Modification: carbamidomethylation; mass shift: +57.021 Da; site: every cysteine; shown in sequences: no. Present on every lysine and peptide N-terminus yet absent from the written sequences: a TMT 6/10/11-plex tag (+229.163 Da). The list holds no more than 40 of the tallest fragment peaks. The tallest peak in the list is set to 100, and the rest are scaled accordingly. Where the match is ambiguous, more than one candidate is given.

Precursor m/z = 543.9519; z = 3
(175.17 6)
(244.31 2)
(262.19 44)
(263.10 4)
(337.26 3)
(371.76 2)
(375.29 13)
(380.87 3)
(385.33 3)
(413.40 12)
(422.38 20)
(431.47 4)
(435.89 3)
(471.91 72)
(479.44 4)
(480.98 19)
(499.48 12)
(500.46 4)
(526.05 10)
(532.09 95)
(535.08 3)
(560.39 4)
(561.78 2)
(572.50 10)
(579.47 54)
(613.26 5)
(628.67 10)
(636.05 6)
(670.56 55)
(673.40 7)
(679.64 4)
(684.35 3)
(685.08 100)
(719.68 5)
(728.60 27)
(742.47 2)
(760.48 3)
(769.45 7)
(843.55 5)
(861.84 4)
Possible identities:
1. TSAALSTVGS(+79.97)AISR (95%)
Elemental formula: C62[13C]4H118N18[15N]O26P | Theoretical neutral mass: 1628.8338 Da | Error: +0.1 ppm | Explained intensity: 66% | Protein's organism: Homo sapiens
Assigned peaks: {"175.17": "y(1)+", "262.19": "y(2)+", "375.29": "y(3)+", "385.33": "y(7)++", "422.38": "b(7)-H2O++", "431.47": "b(7)++", "435.89": "y(8)++", "471.91": "b(8)-H2O++", "479.44": "y(9)++", "480.98": "b(8)++", "560.39": "b(4)+", "572.50": "y(6)-H3PO4+", "579.47": "b(11)-H3PO4++", "613.26": "y(5)+", "628.67": "b(11)++", "636.05": "b(12)-H3PO4++", "673.40": "b(5)+", "679.64": "b(13)-H3PO4++", "685.08": "b(12)++", "728.60": "b(13)++", "742.47": "b(6)-H2O+", "760.48": "b(6)+", "769.45": "y(7)+", "843.55": "b(7)-H2O+"}

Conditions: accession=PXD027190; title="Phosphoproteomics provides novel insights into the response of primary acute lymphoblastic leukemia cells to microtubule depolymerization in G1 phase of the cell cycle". Sample species: Homo sapiens. The sample: strain: ALL-5 primary acute lymphoblastic leukemia cells; material: cells (G1 phase, elutriated); health: acute lymphoblastic leukemia; medium: Iscove's Modified Dulbecco's Medium with supplements; extract: phosphopeptide enriched (TiO2 and Fe-NTA). Proteolytic enzyme: trypsin. Data were collected on Orbitrap Fusion Lumos. Low-resolution MS/MS; allow 0.5 m/z on fragment masses.